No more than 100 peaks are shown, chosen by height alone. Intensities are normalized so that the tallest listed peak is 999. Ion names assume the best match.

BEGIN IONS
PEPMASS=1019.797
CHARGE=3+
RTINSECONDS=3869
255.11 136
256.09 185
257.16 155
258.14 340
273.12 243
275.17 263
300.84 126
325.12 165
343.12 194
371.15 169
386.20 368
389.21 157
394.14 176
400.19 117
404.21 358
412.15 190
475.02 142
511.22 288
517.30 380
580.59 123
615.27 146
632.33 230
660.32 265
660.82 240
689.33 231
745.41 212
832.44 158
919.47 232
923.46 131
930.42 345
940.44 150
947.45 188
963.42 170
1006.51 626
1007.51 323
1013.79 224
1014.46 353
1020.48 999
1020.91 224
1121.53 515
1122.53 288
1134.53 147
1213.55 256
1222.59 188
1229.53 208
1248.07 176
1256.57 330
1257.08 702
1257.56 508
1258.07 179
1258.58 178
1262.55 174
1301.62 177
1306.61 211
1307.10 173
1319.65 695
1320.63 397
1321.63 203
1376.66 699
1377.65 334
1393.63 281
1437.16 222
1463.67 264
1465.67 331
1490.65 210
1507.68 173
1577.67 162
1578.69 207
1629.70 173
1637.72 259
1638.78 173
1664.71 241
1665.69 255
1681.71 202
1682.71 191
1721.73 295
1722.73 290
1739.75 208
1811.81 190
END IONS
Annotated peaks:
275.17,y2
404.21,y3
517.30,y4
632.33,y5
745.41,y6
832.44,y7
919.47,y8
1006.51,y9
1121.53,y10
1222.59,y11
1319.65,y12
660.32,y12++
1376.66,y13
1463.67,y14
1811.81,y18
1256.57,y25++
273.12,b3
947.45,b10
1507.68,b16
1681.71,b18
1213.55,b26++
257.16,y2-H2O
258.14,y2-NH3
386.20,y3-H2O
1301.62,y12-H2O
1248.07,y25-NH3++
255.11,b3-H2O
256.09,b3-NH3
343.12,b4-NH3
615.27,b7-H2O
930.42,b10-NH3
1229.53,b13-NH3
1490.65,b16-NH3
1577.67,b17-NH3
1664.71,b18-NH3
1721.73,b19-NH3
1262.55,b27-NH3++
1013.79,prec-H2O+++
660.82,y12++ M+1
1007.51,y9 M+1
1122.53,y10 M+1
1257.08,y25++ M+1
1377.65,y13 M+1
1578.69,b17-NH3 M+1
1682.71,b18 M+1
1722.73,b19-NH3 M+1
Putative IDs:
1. QGSSSVSGTRPSDSSSSSGPTDSSSLDIEQK, high, 99%
PTMs: none
Molecular formula: C119H197N37O57
Calculated mass: 3056.3654 Da
Share of listed intensity explained: 62%
Cleavages seen: 18 of 30
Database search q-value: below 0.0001
Precursor neutral mass: 3056.369 Da
Residues the ladder does not order: Q1-S3, S4-V6, S7-R10, P11-D13, Q30-K31

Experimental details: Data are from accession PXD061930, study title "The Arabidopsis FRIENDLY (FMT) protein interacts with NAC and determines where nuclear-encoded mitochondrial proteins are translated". Taxonomy: Arabidopsis thaliana. Sample conditions: material: seedlings; time: 8 days growth, 6 h biotin labelling; medium: liquid medium; extract: streptavidin-purified biotinylated proteins, on-bead trypsin digest. Cleaved with trypsin. Run on Q Exactive Plus.